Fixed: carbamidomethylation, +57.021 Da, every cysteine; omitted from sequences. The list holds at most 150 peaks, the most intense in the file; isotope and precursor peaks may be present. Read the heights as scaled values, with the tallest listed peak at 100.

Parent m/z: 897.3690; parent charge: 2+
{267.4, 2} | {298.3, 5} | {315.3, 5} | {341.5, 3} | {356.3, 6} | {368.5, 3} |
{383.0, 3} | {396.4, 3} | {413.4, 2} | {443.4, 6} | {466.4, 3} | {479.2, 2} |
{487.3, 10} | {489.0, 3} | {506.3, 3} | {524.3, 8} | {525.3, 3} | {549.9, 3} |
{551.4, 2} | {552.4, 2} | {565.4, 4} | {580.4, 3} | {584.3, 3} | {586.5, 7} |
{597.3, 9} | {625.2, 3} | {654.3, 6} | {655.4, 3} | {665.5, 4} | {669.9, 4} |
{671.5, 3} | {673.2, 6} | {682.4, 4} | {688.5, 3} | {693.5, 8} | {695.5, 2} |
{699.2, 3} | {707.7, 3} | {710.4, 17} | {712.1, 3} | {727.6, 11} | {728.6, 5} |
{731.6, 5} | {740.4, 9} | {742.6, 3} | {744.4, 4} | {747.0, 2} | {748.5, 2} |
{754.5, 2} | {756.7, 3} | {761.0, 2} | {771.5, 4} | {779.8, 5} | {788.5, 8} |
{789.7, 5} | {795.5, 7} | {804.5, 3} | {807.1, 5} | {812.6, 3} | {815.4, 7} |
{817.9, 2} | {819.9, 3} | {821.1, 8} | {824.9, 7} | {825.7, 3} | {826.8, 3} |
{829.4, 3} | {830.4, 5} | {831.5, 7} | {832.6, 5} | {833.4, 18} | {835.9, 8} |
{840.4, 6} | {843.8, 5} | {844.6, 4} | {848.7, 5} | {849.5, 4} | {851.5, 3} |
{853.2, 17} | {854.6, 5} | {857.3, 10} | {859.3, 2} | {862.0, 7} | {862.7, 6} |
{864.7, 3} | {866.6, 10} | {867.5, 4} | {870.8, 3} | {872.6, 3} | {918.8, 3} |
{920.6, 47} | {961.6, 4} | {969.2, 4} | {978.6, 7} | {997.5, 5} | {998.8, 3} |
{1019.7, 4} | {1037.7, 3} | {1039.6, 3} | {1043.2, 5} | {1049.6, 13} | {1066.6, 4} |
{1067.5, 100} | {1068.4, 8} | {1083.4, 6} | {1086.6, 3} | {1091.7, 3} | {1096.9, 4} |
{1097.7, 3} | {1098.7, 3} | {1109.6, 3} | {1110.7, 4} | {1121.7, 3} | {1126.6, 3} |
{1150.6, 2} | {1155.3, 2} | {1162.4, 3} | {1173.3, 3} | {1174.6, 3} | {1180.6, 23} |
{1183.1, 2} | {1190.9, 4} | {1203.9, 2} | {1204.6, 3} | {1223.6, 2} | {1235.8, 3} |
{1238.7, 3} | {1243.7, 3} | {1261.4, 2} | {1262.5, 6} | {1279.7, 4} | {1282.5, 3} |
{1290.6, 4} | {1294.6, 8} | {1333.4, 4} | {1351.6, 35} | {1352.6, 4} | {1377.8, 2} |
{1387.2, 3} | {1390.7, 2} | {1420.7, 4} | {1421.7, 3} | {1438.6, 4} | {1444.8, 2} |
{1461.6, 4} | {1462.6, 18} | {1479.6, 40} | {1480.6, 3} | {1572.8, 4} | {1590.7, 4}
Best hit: WQQGNIFSCSVMHEA
Estimated confidence: 99%
Mods: only the fixed ones; Chemical formula: C77H112N22O24S2; Monoisotopic mass: 1792.7661 Da; Precursor mass error: -23.8 ppm; Intensity explained: 48%; Bond coverage: 10 of 14; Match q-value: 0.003; Protein: Immunoglobulin heavy constant gamma 3 (IGHG3, P01860); Location: 347-361; Neutral mass: 1792.723 Da; Specificity: one end was not made by the enzyme
Peak labels:
- 356.3: y(3)
- 487.3: y(4)
- 833.4: y(7)
- 920.6: y(8)
- 1067.5: y(9)
- 1180.6: y(10)
- 1294.6: y(11)
- 1351.6: y(12)
- 1479.6: y(13)
- 740.4: y(13)(2+)
- 315.3: b(2)
- 443.4: b(3)
- 727.6: b(6)
- 961.6: b(8)
- 853.2: b(14)(2+)
- 815.4: y(7)-H2O
- 1049.6: y(9)-H2O
- 1462.6: y(13)-NH3
- 298.3: b(2)-NH3
- 597.3: b(5)-NH3
- 710.4: b(6)-NH3
- 1290.6: b(11)-NH3
- 1420.7: b(12)-H2O
- 728.6: b(6) M+1
- 1068.4: y(9) M+1
- 1352.6: y(12) M+1
- 1480.6: y(13) M+1

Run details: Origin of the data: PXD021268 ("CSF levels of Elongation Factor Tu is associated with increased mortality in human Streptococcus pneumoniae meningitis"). Species sampled: Homo sapiens. The sample: material: cerebrospinal fluid; clinical group: pneumococcal meningitis; time: hospital admission, before antibiotics. For digestion, trypsin was used. The fragmentation method was CID, and the measurements were made on LTQ Orbitrap. Low-resolution MS/MS; allow 0.5 m/z on fragment masses.